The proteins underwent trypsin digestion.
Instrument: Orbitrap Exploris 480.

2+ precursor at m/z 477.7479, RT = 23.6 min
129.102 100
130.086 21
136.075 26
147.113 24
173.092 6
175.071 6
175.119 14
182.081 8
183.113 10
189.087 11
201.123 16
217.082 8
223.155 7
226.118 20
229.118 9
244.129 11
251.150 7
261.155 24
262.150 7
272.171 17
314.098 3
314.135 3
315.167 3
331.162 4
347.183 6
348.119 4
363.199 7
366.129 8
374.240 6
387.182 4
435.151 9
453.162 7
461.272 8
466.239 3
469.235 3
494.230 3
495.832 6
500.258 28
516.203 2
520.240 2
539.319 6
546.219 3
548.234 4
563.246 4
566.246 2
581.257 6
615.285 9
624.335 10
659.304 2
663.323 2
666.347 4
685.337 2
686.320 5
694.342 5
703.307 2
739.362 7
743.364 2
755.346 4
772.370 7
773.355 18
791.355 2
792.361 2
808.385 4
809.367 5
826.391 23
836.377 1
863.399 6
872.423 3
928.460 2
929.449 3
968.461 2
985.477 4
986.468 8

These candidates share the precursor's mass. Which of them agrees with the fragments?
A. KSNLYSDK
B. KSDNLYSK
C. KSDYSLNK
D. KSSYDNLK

KSDYSLNK (C).

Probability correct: 0.99
Peak labels:
129.10 → y1-H2O
136.08 → immonium Y
147.11 → y1
261.16 → y2
826.39 → y7
130.09 → y1-NH3
244.13 → y2-NH3
624.34 → y5
366.13 → SDY internal
461.27 → y4
739.36 → y6
453.16 → SDYS internal
374.24 → y3
581.26 → b5
694.34 → b6
809.37 → y7-NH3
808.39 → b7
331.16 → b3
666.35 → a6
563.25 → b5-H2O
348.12 → SDY-H2O internal
315.17 → SLN internal
314.14 → b3-NH3
469.24 → parent-NH3²⁺
494.23 → b4
791.36 → b7-NH3
Likely also present: IDSEGGVSANHTSR, charge 3, m/z 477.23; its peaks: y1 175.12, b2 229.12, y2 262.15, y3 363.20, y4 500.26, y6 685.34, y7 772.37, y9 928.46, y10 985.48